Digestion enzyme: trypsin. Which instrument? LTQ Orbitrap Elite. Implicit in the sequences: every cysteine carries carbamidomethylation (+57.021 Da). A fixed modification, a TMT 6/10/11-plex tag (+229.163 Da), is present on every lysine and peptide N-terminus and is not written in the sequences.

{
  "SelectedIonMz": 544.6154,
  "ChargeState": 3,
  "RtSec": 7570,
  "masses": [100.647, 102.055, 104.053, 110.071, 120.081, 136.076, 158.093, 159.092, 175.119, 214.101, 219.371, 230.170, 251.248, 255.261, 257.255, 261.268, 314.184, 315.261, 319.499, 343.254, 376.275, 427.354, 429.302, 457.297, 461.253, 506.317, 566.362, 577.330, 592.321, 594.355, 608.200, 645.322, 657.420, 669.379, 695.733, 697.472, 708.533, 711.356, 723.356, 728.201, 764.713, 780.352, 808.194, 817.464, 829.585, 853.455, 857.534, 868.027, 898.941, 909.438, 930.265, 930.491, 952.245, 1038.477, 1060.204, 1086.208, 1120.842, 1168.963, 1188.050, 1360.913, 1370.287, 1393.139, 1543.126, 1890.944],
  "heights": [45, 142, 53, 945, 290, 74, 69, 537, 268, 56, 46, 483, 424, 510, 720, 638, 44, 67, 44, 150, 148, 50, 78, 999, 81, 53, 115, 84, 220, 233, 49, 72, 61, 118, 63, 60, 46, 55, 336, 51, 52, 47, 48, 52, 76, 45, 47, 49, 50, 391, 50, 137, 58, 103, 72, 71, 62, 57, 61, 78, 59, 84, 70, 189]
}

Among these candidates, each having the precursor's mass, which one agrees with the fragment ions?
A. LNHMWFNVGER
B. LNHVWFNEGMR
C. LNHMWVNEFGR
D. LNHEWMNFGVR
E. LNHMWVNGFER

Candidate D. Per candidate, the matched b and y ions number 5 for A, 5 for B, 5 for C, 8 for D and 5 for E.

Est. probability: 99%
Annotation:
  102.055 Imm-E
  104.053 Imm-M
  110.071 Imm-H
  120.081 Imm-F
  158.093 y1-NH3
  159.092 Imm-W
  175.119 y1
  230.170 intact tag
  314.184 y3-NH3
  315.261 a1
  343.254 b1
  429.302 a2
  457.297 b2
  461.253 y4-NH3
  566.362 a3
  577.330 b3-NH3
  592.321 y5
  594.355 b3
  723.356 y6
  909.438 y7
  1038.477 y8